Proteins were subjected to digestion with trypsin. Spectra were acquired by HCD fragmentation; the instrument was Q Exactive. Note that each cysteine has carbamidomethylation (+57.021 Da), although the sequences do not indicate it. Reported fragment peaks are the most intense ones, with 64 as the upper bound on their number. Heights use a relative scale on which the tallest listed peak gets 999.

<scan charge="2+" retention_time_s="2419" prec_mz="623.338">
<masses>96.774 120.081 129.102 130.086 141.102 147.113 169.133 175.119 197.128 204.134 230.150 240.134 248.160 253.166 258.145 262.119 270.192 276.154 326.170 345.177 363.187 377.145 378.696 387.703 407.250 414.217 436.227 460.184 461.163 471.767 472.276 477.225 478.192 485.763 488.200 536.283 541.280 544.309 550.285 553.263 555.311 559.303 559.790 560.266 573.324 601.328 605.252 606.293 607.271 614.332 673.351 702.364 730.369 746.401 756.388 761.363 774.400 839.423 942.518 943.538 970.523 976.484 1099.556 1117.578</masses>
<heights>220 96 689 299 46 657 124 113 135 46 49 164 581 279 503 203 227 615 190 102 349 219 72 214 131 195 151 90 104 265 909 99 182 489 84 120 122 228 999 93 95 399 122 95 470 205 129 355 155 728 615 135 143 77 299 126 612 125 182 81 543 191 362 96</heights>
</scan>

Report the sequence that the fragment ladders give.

The precursor at m/z 623.338, charge 2+, has a neutral mass of 1244.661 Da.

y ladder from the C-terminus, baseline water + proton = 19.018:
y1 147.113: +128.095 = K
y2 276.154: +129.041 = E
y4 472.276: +196.122 = a gap that fits P + V (order open)
y5 573.324: +101.048 = T
y6 702.364: +129.040 = E
y7 839.423: +137.059 = H
y8 976.484: +137.061 = H
Interval from the last y ion to the full peptide (MH+): 269.18 = a gap that fits L/I + R (order open)

Take a proton (1.007) as the start and read the b series from the N-terminus:
b2 270.192: +269.185 = a gap that fits L/I + R (order open)
b3 407.250: +137.058 = H
b4 544.309: +137.059 = H
b5 673.351: +129.042 = E
b6 774.400: +101.049 = T
b8 970.523: +196.123 = a gap that fits P + V (order open)
b9 1099.556: +129.033 = E
From the last b ion to the whole peptide (MH+, less water): 128.10 = K

Together the steps give [gap 269.185]HHET[gap 196.123]EK, with each open stretch written as its mass.

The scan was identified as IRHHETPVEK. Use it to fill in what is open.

- IR: calculated 269.185, observed 269.185
- PV: calculated 196.121, observed 196.123
The peptide's calculated mass is 1244.663 Da.

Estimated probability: 99%
Annotated peaks: {"147.113": "y1", "276.154": "y2", "472.276": "y4", "573.324": "y5", "702.364": "y6", "839.423": "y7", "976.484": "y8", "270.192": "b2", "407.250": "b3", "544.309": "b4", "673.351": "b5", "774.400": "b6", "387.703": "b6++", "436.227": "b7++", "970.523": "b8", "485.763": "b8++", "1099.556": "b9", "550.285": "b9++", "129.102": "y1-H2O", "130.086": "y1-NH3", "258.145": "y2-H2O", "555.311": "y5-H2O", "253.166": "b2-NH3", "756.388": "b6-H2O", "378.696": "b6-H2O++", "541.280": "b9-H2O++", "746.401": "a6", "942.518": "a8", "614.332": "precursor-H2O++", "169.133": "internal-PV-CO", "197.128": "internal-PV", "326.170": "internal-PVE", "560.266": "internal-RHHE"}